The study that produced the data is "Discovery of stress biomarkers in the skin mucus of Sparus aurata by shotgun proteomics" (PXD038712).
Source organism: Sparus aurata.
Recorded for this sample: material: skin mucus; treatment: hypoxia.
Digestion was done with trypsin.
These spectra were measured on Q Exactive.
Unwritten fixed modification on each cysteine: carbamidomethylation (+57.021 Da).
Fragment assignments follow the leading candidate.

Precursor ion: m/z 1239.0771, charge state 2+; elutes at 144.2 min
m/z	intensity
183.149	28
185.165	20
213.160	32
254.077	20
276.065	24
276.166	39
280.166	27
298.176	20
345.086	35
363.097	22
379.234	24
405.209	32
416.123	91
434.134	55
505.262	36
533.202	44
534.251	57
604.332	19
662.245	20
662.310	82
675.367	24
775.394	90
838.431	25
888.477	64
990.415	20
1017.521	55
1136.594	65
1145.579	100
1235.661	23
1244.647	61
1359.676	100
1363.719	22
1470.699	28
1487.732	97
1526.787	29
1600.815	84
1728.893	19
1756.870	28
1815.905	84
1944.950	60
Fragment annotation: {"y2+ +TR": 276.17, "y3+ +E": 405.21, "y4+ +E": 534.25, "y5+ +Q": 662.31, "y6+ +L": 775.39, "y7+ +L": 888.48, "y8+ +E": 1017.52, "y9+ +Q": 1145.58, "y10+ +V": 1244.65, "y11+ +D": 1359.68, "y12+ +Q": 1487.73, "y13+ +L": 1600.82, "y15+ +SQ": 1815.91, "y16+ +E": 1944.95, "b2+ +DC": 276.07, "b3+ +S": 363.10, "b4+ +A": 434.13, "b5+ +V": 533.20, "b6+ +E": 662.25, "b9+ +SQL": 990.42, "y12-NH3+": 1470.70, "b3-H2O+": 345.09, "b4-H2O+": 416.12}
Putative peptide: DCSAVESQLQDVQELLQEETR
Reliability: confident
Other possibilities: -
Formula: C100H165N29O42S | Share of listed intensity explained: 74% | Backbone bonds with an ion: 17 of 20 | Taxon: Sparus aurata | Residues the ladder does not order: D1-C2, S7-Q8, T20-R21